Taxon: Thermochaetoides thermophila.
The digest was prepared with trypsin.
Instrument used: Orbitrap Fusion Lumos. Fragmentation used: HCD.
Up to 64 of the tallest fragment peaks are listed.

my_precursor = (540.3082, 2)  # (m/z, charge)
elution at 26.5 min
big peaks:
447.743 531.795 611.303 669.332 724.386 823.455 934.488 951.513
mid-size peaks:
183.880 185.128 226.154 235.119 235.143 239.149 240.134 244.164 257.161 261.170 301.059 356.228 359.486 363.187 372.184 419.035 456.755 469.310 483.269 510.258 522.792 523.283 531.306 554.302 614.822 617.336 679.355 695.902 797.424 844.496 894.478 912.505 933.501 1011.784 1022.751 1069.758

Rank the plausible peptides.
KQVITFSEK
Conf.: 0.99

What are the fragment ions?
mz,ion
226.154,b4-H2O(2+)
239.149,b2-H2O
240.134,b2-NH3
257.161,b2
356.228,b3
363.187,y3
469.310,b4
510.258,y4
531.306,p-H2O(2+)
531.795,p-NH3(2+)
611.303,y5
724.386,y6
823.455,y7
933.501,b8
934.488,y8-NH3
951.513,y8